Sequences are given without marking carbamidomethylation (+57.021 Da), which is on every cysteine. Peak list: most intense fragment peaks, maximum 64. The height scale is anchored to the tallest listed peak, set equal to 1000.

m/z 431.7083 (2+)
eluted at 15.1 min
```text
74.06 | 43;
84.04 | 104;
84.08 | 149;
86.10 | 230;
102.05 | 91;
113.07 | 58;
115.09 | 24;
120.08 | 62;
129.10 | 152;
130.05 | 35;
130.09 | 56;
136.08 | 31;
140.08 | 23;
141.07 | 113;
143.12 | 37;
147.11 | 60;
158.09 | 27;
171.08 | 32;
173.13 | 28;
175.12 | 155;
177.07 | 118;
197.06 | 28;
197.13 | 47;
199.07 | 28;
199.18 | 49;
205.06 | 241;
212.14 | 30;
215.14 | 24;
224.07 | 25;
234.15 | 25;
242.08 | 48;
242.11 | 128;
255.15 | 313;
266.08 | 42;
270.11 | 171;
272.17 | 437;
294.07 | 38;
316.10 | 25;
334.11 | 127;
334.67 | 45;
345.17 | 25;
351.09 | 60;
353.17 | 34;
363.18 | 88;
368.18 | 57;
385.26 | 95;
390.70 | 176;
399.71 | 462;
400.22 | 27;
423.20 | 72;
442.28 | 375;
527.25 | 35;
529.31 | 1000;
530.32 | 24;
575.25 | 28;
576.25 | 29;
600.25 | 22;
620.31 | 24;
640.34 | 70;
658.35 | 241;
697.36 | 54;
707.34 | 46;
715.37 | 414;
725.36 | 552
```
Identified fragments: imm(E-18) = 84.04, imm(L/I) = 86.10, imm(E) = 102.05, b2-64 = 141.07, y1-17 = 158.09, y1 = 175.12, a2 = 177.07, b2 = 205.06, y2-17 = 255.15, b3-64 = 270.11, y2 = 272.17, b3-18 = 316.10, b3 = 334.11, y3 = 385.26, p-64(2+) = 399.71, p-17(2+) = 423.20, y4 = 442.28, b6-64 = 527.25, y5 = 529.31, y6-18 = 640.34, y6 = 658.35, y7-18 = 697.36, y7 = 715.37
Peptide: M[Oxidation]GESGLPR
Confidence: near certain, 99%
Close rivals: none found
PTMs: oxidation on M1; Chemical formula: C34H59N11O13S; Precursor mass error: +0.7 ppm; Explained intensity: 66%; From protein: Pentatricopeptide repeat-containing protein (KIW84_041768, A0A9D5APR3); Protein positions: 515-522; Protein's organism: Pisum sativum; Neutral mass: 861.402 Da

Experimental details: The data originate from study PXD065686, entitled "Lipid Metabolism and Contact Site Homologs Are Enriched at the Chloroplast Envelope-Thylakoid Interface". Origin (species): Lathyrus oleraceus. Sample details: material: chloroplast membrane fraction; extract: sucrose gradient membrane fraction, in-gel tryptic digest. Protease for the digest: trypsin. Analysis was carried out on Orbitrap Eclipse.